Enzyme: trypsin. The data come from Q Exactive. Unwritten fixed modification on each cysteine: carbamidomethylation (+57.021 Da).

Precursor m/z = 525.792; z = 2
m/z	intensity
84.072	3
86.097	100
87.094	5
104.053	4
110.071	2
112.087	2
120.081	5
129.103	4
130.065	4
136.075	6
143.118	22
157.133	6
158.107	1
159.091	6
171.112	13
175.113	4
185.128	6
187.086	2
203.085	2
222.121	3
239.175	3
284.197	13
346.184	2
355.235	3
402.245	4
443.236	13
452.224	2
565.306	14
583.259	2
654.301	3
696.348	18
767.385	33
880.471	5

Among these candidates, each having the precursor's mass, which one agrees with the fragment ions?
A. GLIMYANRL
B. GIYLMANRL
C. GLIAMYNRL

Answer: C (GLIAMYNRL). Compare the matched b and y ions: 5 for A, 3 for B and 8 for C.

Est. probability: 0.99
Fragment ions: 86.097 L/I immonium, 104.053 M immonium, 112.087 R-NH3 immonium, 136.075 Y immonium, 143.118 a2, 157.133 internal IA-CO, 171.112 b2, 185.128 internal IA, 203.085 internal AM, 284.197 b3, 355.235 b4, 402.245 y3, 565.306 y4, 696.348 y5, 767.385 y6, 880.471 y7